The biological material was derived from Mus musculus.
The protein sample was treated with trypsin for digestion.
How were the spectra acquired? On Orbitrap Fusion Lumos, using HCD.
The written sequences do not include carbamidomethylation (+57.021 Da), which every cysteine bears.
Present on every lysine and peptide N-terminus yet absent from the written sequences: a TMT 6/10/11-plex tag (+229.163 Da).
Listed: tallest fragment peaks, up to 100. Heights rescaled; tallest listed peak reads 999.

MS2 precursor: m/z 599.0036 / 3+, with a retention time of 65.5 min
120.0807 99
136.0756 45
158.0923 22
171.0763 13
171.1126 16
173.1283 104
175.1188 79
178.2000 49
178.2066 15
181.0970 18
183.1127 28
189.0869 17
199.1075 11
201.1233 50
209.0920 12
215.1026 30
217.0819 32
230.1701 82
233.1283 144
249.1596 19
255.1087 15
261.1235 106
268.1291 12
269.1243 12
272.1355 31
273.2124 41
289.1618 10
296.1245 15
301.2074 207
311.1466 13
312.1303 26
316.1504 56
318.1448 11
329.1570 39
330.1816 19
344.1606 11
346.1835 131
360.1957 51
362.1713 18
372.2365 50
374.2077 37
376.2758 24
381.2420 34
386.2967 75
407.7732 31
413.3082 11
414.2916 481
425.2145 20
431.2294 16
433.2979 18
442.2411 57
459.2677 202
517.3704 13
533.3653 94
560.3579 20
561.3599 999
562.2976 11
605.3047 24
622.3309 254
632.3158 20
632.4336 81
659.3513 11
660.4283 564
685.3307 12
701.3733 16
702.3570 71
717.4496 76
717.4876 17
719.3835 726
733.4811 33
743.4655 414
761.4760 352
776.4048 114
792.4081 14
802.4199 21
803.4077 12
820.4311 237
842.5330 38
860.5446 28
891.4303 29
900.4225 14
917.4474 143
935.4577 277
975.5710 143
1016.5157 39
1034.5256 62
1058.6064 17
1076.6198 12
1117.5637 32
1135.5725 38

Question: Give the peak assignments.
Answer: 561.36: b3, 719.38: y6, 660.43: b4, 414.29: b2, 743.47: b5-H2O, 761.48: b5, 935.46: y8, 622.33: y5, 820.43: y7, 301.21: b1, 459.27: y4, 233.13: internal PY-CO, 917.45: y8-H2O, 975.57: b7, 346.18: y3, 261.12: internal PY, 173.13: internal VT-CO, 120.08: F immonium, 533.37: a3, 230.17: whole tag, 632.43: a4, 175.12: y1, 386.30: a2, 702.36: y6-NH3, 1034.53: y9, 442.24: y4-NH3, 316.15: internal TVD, 360.20: y6²⁺, 201.12: internal VT, 136.08: Y immonium, 273.21: a1, 1016.52: y9-H2O, 329.16: y3-NH3, 1135.57: y10, 842.53: b6-H2O, 374.21: internal PYL, 733.48: a5, 1117.56: y10-H2O, 217.08: internal DT, 272.14: y2-NH3, 215.10: internal VD, 860.54: b6, 183.11: internal VT-H2O, 605.30: y5-NH3, 158.09: y1-NH3, 802.42: y7-H2O, 181.10: internal TP-H2O, 362.17: internal TPY, 1058.61: b8-H2O, 189.09: internal DT-CO, 171.11: internal LG, 431.23: internal PYLG, 1076.62: b8, 803.41: y7-NH3, 199.11: internal TP, 344.16: internal TPY-H2O, 289.16: y2

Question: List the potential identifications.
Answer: AIFVTVDTPYLGNR
Chance of being right: 99%